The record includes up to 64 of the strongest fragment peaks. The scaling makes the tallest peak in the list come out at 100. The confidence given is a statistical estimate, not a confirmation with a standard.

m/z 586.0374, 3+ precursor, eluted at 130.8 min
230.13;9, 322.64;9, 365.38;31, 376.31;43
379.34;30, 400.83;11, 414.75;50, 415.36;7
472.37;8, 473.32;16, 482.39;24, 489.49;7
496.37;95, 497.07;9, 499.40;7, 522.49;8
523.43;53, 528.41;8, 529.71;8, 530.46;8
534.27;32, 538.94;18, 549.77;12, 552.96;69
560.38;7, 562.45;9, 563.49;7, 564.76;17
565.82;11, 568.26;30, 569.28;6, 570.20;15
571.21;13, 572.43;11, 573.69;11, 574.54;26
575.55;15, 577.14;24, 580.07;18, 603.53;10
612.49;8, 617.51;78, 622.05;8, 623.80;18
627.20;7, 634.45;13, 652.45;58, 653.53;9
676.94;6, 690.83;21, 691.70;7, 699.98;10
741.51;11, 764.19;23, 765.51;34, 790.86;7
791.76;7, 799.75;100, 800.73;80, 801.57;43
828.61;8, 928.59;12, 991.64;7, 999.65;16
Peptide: (+229.16)-K(+229.16)GIAYIEFK(+229.16) (0.99)
Chemical formula: C76[13C]12H141N14[15N]3O19 | Monoisotopic mass: 1755.0903 Da | Bonds covered: 6 of 8 | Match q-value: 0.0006 | Taxon: Homo sapiens | Precursor neutral mass: 1755.090 Da | Termini: one end was not made by the enzyme
Identified fragments:
ion	m/z
y1	376.31
b3++	379.34
b4++	414.75
b5++	496.37
y2	523.43
b6++	552.96
b7++	617.51
y3-H2O	634.45
y3	652.45
y3 isotope	653.53
b8++	690.83
y4	765.51
b4	828.61
y5	928.59
b5	991.64
y6	999.65

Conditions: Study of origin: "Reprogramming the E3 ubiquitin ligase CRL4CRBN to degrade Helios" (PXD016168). Biological source: Homo sapiens. Recorded for this sample: run type: fraction series; strain: Jurkat; material: cells; health: T-cell acute lymphoblastic leukemia cell line; time: 4 hours; tmt channels: vehicle (DMSO) x3, ALV1 1 µM, ALV2 1 µM; fraction: 19. The digesting enzyme was trypsin. Fragmentation: CID; instrument: Orbitrap Fusion Lumos. Fragments were measured at unit resolution, so match them within 0.5 m/z.